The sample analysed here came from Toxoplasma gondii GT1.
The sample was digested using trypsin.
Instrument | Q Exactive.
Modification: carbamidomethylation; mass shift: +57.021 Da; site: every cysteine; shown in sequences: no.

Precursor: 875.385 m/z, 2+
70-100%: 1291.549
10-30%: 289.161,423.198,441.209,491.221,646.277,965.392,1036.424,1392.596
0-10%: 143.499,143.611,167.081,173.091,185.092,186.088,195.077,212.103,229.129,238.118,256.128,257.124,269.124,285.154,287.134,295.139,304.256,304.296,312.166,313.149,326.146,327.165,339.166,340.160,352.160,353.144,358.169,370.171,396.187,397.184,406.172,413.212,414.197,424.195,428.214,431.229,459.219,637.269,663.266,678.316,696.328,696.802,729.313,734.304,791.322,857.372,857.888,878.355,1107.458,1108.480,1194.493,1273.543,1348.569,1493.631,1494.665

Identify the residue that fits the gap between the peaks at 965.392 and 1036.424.
The gap is 71.032, which matches alanine (A), residue mass 71.037.

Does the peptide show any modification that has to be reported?
Nope.

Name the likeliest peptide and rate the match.
AGGATTPSAASSGAGDSDGGR (confidence 0.99)

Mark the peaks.
1291.549 = y15, 441.209 = b6-H2O, 965.392 = y11, 1036.424 = y12, 289.161 = y3, 646.277 = y15++, 491.221 = y5, 1392.596 = y16, 878.355 = y10, 340.160 = b5-H2O, 1194.493 = y14, 1107.458 = y13, 791.322 = y9, 257.124 = b4, 663.266 = y7, 229.129 = a4, 185.092 = internal PS, 1273.543 = y15-H2O, 459.219 = b6, 186.088 = b3, 358.169 = b5, 696.802 = y16++, 256.128 = internal PSA, 414.197 = internal PSAAS, 1493.631 = y17, 734.304 = y8, 327.165 = internal PSAA, 287.134 = internal GGAT, 696.328 = b9-H2O, 167.081 = internal PS-H2O, 637.269 = y15-H2O++, 238.118 = internal PSA-H2O, 173.091 = internal AT

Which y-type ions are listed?
y3, y5, y7, y8, y9, y10, y11, y12, y13, y14, y15, y16 and y17.

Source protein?
UBA/TS-N domain-containing protein (TGGT1_311690, S7USY4), residues 347 to 367.